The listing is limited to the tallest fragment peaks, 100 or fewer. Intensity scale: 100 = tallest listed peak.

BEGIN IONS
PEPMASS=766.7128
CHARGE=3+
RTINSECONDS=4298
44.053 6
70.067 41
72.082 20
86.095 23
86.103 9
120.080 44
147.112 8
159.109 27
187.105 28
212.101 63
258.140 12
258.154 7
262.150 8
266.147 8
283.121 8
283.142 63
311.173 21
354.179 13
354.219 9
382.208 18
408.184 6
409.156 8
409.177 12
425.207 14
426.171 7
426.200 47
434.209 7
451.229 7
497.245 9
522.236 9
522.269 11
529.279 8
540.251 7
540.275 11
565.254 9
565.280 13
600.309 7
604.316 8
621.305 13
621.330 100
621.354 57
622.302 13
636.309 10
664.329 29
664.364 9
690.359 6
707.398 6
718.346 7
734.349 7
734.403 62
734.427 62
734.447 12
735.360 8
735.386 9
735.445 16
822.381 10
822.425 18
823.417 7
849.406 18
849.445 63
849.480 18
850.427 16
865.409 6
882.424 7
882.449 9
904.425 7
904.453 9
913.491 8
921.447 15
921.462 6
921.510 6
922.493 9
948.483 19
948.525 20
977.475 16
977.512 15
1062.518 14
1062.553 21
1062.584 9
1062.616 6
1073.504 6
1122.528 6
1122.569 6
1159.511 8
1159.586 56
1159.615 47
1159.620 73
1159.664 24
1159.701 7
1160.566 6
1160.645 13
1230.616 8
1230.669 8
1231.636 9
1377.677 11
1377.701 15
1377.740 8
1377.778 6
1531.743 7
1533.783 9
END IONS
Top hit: SVAPANPANVFAPNVDLPVYSR
Assignment confidence: very high
Explained intensity: 47% | Bond coverage: 14 of 21 | Taxon: Limosilactobacillus reuteri | Neutral mass: 2297.117 Da
Interpreted peaks: 262.150 is y2; 425.207 is y3; 621.330 is y5; 311.173 is y5^2; 734.427 is y6; 849.445 is y7; 948.525 is y8; 1062.553 is y9; 1159.615 is y10; 1230.669 is y11; 1377.701 is y12; 187.105 is b2; 258.140 is b3; 540.275 is b6; 822.425 is b9; 921.462 is b10; 408.184 is y3-NH3; 604.316 is y5-NH3; 522.269 is b6-H2O; 690.359 is b8-H2O; 904.453 is b10-NH3; 1122.569 is b12-NH3; 159.109 is a2; 283.142 is int PAN; 354.179 is int APAN; 382.208 is int PANV; 426.200 is int PNVD; 451.229 is int PANPA; 529.279 is int PANVF; 600.309 is int PANVFA; 70.067 is immonium P; 72.082 is immonium V; 86.095 is immonium L/I; 120.080 is immonium F; 823.417 is b9 iso1

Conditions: The study characterizes membrane vesicles shed by Lactobacillus species and compares the protein content of purified vesicles with that of the producing cell pellets. Vesicles and pellets were harvested at 60 h from anaerobic MRS cultures in biological triplicate and analysed by shotgun proteomics. The sample: organism: Lactobacillus reuteri; strain: ATCC 23272; material: cell pellet; time: 60 h growth; medium: MRS broth, anaerobic. The protease used was trypsin. Mass spectrometer: TripleTOF 5600.